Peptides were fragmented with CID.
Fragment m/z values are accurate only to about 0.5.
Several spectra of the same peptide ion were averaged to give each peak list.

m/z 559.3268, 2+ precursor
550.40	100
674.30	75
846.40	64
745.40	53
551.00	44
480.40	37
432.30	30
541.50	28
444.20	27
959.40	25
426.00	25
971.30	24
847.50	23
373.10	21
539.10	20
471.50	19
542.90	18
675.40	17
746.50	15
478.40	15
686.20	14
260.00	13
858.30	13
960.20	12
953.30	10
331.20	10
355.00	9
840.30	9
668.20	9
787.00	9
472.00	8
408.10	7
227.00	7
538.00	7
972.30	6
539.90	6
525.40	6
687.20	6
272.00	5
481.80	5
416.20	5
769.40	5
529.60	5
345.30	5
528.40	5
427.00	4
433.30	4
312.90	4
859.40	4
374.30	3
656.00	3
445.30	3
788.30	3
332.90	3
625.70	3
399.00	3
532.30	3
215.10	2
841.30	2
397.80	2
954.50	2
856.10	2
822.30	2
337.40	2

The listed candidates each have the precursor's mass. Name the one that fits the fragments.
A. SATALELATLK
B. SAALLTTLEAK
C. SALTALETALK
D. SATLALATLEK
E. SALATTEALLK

Answer C: SALTALETALK. A count of matched b and y ions gives 12 for A, 4 for B, 16 for C, 10 for D and 12 for E.

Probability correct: 99%
Identified fragments:
550.40 → parent-H2O 2+
674.30 → y6
846.40 → y8
745.40 → y7
480.40 → y9 2+
432.30 → y4
444.20 → b5
959.40 → y9
426.00 → b5-H2O
971.30 → b10
847.50 → y8 isotope
373.10 → b4
539.10 → b6-H2O
675.40 → y6 isotope
746.50 → y7 isotope
686.20 → b7
260.00 → y2
858.30 → b9
953.30 → b10-H2O
331.20 → y3
355.00 → b4-H2O
840.30 → b9-H2O
668.20 → b7-H2O
972.30 → b10 isotope
539.90 → b6-H2O isotope
687.20 → b7 isotope
272.00 → b3
416.20 → a5
769.40 → b8-H2O
427.00 → b5-H2O isotope
433.30 → y4 isotope
859.40 → b9 isotope
374.30 → b4 isotope
445.30 → b5 isotope
841.30 → b9-H2O isotope